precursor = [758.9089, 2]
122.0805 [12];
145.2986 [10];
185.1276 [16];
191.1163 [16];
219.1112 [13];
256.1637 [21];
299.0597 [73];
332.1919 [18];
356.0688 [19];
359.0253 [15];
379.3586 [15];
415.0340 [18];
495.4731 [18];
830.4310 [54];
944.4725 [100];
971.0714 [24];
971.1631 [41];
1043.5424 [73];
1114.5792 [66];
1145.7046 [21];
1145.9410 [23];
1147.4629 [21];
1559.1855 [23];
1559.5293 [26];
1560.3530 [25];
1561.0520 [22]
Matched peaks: 332.19 -> y3 | 830.43 -> y8 | 944.47 -> y9 | 1043.54 -> y10 | 1114.58 -> y11 | 185.13 -> b2 | 256.16 -> b3 | 191.12 -> int(AF-28) | 219.11 -> int(AF)
Top hit: ALAFAVNGVDNLGQK, 99%
Formula: C67H109N19O21 | Calculated mass: 1515.8045 Da | Precursor mass error: -0.9 ppm | Intensity explained: 48% | Bonds covered: 7 of 14 | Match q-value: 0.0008 | Taxon: Spironucleus salmonicida | Order not fixed by the main ion series: A1-L2, G8-L12, G13-K15

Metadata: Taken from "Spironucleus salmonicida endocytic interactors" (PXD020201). Derived from Spironucleus salmonicida. Digestion was done with trypsin. Run on Orbitrap Fusion Lumos.